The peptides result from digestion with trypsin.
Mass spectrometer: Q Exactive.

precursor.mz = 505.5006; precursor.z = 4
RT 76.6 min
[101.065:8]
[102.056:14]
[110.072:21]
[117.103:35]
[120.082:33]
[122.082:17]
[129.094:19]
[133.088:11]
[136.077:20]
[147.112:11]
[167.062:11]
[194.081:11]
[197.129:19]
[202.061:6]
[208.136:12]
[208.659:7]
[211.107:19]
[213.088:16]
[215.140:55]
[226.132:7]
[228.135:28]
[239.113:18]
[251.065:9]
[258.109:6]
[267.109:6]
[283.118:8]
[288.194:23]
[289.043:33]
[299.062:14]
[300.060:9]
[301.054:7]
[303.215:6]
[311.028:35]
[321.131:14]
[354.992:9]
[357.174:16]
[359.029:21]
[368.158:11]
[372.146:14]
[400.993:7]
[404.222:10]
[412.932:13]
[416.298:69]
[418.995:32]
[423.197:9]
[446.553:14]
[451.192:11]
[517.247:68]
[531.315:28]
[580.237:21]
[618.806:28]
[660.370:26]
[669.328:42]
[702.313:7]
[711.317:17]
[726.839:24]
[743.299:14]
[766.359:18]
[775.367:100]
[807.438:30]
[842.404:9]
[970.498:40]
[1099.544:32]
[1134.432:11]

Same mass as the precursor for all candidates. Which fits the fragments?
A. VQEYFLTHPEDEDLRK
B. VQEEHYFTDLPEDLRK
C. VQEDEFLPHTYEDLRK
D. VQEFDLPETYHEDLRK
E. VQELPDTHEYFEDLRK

Candidate E: VQELPDTHEYFEDLRK. Per candidate, the matched b and y ions number 7 for A, 7 for B, 7 for C, 7 for D and 17 for E.

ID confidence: almost certain, 99%
Peaks accounted for: 102.056 -> Imm-E, 110.072 -> Imm-H, 120.082 -> Imm-F, 136.077 -> Imm-Y, 147.112 -> y1, 211.107 -> b2-17, 213.088 -> int PD, 228.135 -> b2, 239.113 -> int TH, 258.109 -> int QE, 267.109 -> int HE, 303.215 -> y2, 357.174 -> b3, 368.158 -> int THE, 404.222 -> y6^2+, 416.298 -> y3, 446.553 -> y10^3+, 451.192 -> int PDTH, 517.247 -> y12^3+, 531.315 -> y4, 580.237 -> int PDTHE, 618.806 -> y9^2+, 660.370 -> y5, 669.328 -> y10^2+, 726.839 -> y11^2+, 743.299 -> int PDTHEY, 766.359 -> b7-17, 775.367 -> y12^2+, 807.438 -> y6, 970.498 -> y7, 1099.544 -> y8